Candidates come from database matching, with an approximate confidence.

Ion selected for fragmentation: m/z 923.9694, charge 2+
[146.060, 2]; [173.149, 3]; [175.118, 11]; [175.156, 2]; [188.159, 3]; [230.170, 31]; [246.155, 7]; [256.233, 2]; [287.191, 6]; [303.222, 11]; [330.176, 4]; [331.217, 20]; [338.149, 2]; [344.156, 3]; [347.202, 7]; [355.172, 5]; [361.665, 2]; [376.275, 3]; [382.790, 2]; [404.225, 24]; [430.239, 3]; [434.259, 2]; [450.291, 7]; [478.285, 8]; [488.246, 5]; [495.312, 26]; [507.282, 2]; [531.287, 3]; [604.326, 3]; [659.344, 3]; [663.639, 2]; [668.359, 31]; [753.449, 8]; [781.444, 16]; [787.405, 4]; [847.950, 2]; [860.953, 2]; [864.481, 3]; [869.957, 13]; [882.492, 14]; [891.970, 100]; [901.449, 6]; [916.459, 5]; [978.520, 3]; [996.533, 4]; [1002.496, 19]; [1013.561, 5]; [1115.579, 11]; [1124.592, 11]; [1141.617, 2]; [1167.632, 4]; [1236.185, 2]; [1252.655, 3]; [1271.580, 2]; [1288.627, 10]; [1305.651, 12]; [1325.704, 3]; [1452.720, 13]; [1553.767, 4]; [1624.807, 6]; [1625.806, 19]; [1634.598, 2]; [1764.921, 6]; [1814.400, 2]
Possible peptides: {"(tmt)-TFW(kyn)ITNQQTM(ox)TAR": "probable, 90%"}
Modifications: a TMT 6/10/11-plex tag on the N-terminus, oxidation to kynurenine on W3 and oxidation on M10
Monoisotopic mass: 1845.9246 Da
Intensity explained: 67%
Backbone bonds with an ion: 11 of 12
Measured neutral mass: 1845.924 Da
Order not shown by the fragments: T9-M10
Assignments:
175.118	y1
246.155	y2
347.202	y3
331.217	b1
478.285	b2
668.359	b3
781.444	b4
882.492	b5
996.533	b6
1124.592	b7
1252.655	b8
330.176	y3-NH3
430.239	y4-CH4SO
531.287	y5-CH4SO
659.344	y6-CH4SO
787.405	y7-CH4SO
901.449	y8-CH4SO
1002.496	y9-CH4SO
1115.579	y10-CH4SO
1305.651	y11-CH4SO
1452.720	y12-CH4SO
864.481	b5-H2O
978.520	b6-H2O
303.222	a1
450.291	a2
753.449	a4
891.970	precursor-CH4SO++
344.156	internal TNQ
230.170	whole tag

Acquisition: Cleavage enzyme: trypsin. Mass spectrometer: Orbitrap Fusion Lumos.